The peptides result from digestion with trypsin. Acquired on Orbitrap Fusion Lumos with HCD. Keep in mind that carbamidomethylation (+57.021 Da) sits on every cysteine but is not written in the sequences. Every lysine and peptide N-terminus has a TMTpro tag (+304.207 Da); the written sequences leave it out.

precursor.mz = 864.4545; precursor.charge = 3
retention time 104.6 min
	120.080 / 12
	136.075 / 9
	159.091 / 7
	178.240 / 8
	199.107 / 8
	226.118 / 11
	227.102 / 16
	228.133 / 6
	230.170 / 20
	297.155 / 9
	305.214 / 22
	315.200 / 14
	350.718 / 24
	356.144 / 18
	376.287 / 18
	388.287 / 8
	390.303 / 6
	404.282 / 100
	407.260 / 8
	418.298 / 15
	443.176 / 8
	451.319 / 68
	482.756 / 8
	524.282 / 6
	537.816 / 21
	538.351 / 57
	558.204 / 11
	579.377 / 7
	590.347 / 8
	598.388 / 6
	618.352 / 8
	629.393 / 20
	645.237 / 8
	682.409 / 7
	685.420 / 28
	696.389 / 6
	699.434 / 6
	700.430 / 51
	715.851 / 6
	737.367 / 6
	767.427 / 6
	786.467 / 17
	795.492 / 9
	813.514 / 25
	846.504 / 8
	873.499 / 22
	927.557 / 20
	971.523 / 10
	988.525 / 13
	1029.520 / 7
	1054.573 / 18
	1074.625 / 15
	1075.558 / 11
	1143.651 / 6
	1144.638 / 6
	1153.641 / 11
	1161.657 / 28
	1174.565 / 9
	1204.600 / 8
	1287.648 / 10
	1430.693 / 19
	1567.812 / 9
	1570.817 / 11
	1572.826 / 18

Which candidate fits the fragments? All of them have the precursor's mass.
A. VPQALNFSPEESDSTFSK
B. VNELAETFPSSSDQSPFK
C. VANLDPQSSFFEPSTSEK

Best fit: A
Matches among the b and y ions: 17 for A, 3 for B and 2 for C.

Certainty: almost certain
Marked peaks:
y1 451.319
y2 538.351
y3 685.420
y4 786.467
y5 873.499
y6 988.525
y7 1075.558
y8 1204.600
y10 1430.693
y10 2+ 715.851
b1 404.282
b3 629.393
b4 700.430
b5 813.514
b6 927.557
b7 1074.625
b8 1161.657
b8-H2O 1143.651
b8-NH3 1144.638
a1 376.287
internal-PE-CO 199.107
internal-PQ 226.118
internal-PE 227.102
internal-LN 228.133
internal-PQA 297.155
internal-PEE 356.144
internal-SPEE 443.176
internal-PQALN 524.282
internal-PEESD 558.204
internal-PEESDS 645.237
imm(F) 120.080
cleaved tag 305.214